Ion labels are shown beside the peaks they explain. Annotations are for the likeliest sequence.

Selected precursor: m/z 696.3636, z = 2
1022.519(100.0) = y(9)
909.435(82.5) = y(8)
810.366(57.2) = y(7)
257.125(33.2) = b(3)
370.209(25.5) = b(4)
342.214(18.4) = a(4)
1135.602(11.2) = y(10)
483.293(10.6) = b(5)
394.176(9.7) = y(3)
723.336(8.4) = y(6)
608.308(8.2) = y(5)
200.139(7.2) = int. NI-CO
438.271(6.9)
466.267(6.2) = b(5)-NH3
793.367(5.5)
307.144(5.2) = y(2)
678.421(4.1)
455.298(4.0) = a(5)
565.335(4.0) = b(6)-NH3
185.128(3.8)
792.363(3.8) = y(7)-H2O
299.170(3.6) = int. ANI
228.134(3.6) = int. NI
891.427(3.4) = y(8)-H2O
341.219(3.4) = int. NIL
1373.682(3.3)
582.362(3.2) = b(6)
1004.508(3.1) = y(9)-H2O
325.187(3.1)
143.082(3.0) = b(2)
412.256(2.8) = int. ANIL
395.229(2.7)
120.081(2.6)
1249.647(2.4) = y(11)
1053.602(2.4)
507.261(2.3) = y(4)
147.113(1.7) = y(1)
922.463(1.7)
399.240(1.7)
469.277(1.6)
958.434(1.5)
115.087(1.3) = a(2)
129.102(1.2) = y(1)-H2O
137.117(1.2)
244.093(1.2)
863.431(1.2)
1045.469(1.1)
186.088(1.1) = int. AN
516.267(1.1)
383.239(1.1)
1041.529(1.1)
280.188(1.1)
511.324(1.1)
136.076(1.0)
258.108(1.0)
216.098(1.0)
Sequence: AANILVSDTLSC(+57.02)K
Match probability: 0.99
Runners-up: none
Elemental formula: C58H102N16O21S
Precursor mass error: +0.0 ppm
Intensity explained: 89%
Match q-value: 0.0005
Source protein: Tyrosine-protein kinase Lck (LCK, P06239)
Protein positions: 367-379
Protein's organism: Homo sapiens
Residues whose order the peaks leave open: none

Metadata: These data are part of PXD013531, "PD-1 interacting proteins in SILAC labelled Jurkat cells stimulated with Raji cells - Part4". Sample from Homo sapiens. Recorded for this sample: strain: Jurkat T cells with heavy-labelled Raji B cells; material: PD-1-OST affinity-purified complexes from cell lysate; extract: Strep-Tactin affinity purification. Proteolysis was carried out with trypsin. The spectra were recorded on Orbitrap Fusion Lumos. Fragment m/z values are singly charged equivalents where a charge could be assigned, and as recorded otherwise.